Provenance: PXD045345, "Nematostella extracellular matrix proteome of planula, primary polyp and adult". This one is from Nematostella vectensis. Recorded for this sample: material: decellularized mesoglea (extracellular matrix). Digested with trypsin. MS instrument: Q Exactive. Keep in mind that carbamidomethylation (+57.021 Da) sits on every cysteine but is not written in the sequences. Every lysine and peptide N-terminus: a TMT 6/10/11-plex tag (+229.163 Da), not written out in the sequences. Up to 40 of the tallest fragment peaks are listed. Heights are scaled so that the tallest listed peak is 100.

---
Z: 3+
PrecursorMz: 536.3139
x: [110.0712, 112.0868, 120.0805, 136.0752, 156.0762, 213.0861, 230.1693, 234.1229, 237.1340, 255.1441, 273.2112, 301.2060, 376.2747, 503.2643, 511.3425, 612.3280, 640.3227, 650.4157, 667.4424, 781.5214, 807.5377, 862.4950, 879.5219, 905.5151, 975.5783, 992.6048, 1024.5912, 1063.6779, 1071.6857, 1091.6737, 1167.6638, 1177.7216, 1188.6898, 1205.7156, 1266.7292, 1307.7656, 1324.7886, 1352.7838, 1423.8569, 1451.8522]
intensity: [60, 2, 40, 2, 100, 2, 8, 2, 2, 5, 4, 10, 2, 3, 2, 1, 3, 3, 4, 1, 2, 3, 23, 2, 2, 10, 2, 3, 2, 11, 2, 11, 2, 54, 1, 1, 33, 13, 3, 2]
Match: APIRPDLVNFVH (99%)
PTMs: only the fixed ones; Elemental formula: C72[13C]4H120N19[15N]O18; Mass error: +0.3 ppm; Intensity explained: 94%; Bonds covered: 9 of 11; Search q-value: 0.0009; Protein match: Large ribosomal subunit protein uL4 C-terminal domain-containing protein (NEMVEDRAFT_v1g237610, A7SZ61); Taxon: Nematostella vectensis; Specificity: one end was not made by the enzyme
Matched peaks: imm H = 110.07 | imm R-17 = 112.09 | imm F = 120.08 | y1 = 156.08 | internal PD = 213.09 | whole tag = 230.17 | y2-18 = 237.13 | y2 = 255.14 | a1 = 273.21 | b1 = 301.21 | b3 = 511.34 | b4-17 = 650.42 | b4 = 667.44 | b6-17 = 862.50 | b6 = 879.52 | b7-17 = 975.58 | b7 = 992.60 | a8 = 1063.68 | b8 = 1091.67 | a9 = 1177.72 | b9-17 = 1188.69 | b9 = 1205.72 | a10 = 1324.79 | b10 = 1352.78 | a11 = 1423.86 | b11 = 1451.85